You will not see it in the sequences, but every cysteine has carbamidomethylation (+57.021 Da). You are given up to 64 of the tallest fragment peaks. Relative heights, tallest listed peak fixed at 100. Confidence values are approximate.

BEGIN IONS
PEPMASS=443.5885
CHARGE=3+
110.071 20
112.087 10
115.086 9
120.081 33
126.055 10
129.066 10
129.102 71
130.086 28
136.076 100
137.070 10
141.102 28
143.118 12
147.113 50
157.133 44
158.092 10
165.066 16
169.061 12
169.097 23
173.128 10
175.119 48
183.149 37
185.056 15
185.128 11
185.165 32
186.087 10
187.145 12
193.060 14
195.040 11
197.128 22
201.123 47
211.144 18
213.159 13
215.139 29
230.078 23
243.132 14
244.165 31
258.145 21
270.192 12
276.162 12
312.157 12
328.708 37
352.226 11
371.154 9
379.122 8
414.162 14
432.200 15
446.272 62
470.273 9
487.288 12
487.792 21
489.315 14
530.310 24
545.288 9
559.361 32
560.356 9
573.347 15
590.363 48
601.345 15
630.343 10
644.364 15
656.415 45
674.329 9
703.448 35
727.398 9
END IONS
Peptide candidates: unidentified
Measured neutral mass: 1327.744 Da

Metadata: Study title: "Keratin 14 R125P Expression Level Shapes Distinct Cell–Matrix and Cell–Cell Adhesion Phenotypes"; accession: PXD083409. In terms of species, the sample is from Homo sapiens. Experimental condition: material: integrin adhesion complexes from keratinocytes; time: 72 h culture; extract: DTBP-crosslinked integrin adhesion complex isolation, in-gel trypsin digestion. Cleavage enzyme: trypsin. Run on Q Exactive HF.